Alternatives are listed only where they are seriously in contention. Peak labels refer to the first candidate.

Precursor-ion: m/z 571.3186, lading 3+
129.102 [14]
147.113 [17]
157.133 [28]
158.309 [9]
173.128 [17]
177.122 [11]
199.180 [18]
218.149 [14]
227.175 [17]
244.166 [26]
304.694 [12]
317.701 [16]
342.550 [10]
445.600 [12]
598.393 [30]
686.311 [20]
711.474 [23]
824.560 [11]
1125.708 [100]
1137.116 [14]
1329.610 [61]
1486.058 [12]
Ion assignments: 129.102 (y1-18); 147.113 (y1); 244.166 (y2); 598.393 (y5); 686.311 (b6); 711.474 (y6); 824.560 (y7)
Interpretation: QQLSNDMALILLQPK
Estimated confidence: 90%
Runners-up: none close
PTMs: none | Monoisotopic mass: 1710.9338 Da | Bonds covered: 6 of 14

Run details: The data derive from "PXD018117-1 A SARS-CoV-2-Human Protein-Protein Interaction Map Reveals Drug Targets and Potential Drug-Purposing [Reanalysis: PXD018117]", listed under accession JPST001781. Protease used: trypsin. The measurements were made on Q Exactive Plus.